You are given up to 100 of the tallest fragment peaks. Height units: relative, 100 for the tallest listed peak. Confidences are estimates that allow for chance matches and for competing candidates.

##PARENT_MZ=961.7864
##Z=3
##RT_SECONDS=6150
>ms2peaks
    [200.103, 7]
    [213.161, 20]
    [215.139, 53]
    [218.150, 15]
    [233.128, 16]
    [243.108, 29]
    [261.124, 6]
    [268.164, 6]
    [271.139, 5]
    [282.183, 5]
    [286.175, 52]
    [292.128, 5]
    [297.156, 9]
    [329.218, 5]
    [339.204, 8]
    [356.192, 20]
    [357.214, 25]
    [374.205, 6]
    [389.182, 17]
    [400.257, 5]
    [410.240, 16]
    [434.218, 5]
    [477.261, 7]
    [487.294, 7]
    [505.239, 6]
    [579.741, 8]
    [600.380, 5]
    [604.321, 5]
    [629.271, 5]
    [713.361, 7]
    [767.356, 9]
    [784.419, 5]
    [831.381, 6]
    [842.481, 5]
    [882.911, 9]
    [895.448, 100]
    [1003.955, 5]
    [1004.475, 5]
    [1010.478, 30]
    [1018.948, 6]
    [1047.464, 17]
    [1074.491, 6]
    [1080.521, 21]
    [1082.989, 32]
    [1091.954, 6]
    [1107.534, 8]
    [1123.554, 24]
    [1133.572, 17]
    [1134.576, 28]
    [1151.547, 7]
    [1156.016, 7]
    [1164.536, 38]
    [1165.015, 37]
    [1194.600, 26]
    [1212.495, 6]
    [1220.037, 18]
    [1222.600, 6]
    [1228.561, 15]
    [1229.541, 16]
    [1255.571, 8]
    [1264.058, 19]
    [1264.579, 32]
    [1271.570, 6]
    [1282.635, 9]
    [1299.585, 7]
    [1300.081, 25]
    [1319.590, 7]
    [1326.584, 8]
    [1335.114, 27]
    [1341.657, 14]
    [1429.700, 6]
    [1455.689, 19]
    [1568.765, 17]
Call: TIAAAQYASGADVIYQAAGGTGAGVFSEAK, carrying a calcium ion in place of two protons (+37.947 Da) at an undetermined site
Probability: 40%
Peak assignments: 200.103 is AAG internal | 215.139 is b2 | 218.150 is y2 | 268.164 is b3-H2O | 271.139 is AAQ internal | 286.175 is b3 | 329.218 is a4 | 339.204 is b4-H2O | 357.214 is b4 | 410.240 is b5-H2O | 434.218 is y4 | 1003.955 is y21²⁺ | 1047.464 is y22²⁺ | 1074.491 is y23-NH3²⁺ | 1080.521 is y12 | 1082.989 is y23²⁺ | 1133.572 is y13-H2O | 1151.547 is y13 | 1156.016 is y24-NH3²⁺ | 1164.536 is y24²⁺ | 1220.037 is y25-NH3²⁺ | 1222.600 is y14 | 1228.561 is y25²⁺ | 1255.571 is y26-NH3²⁺ | 1264.058 is y26²⁺ | 1299.585 is y27²⁺ | 1326.584 is y28-NH3²⁺ | 1335.114 is y28²⁺

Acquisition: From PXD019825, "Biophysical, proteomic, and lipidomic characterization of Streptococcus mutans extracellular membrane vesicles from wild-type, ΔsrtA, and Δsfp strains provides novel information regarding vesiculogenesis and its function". Species: Streptococcus mutans serotype C. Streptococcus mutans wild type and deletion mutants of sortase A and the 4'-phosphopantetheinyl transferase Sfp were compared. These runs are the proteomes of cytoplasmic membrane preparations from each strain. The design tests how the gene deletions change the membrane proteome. Experimental condition: material: cytoplasmic membrane; medium: Terleckyj defined medium; genotype: srtA deletion. Digestion: trypsin. Acquisition was done on Q Exactive HF.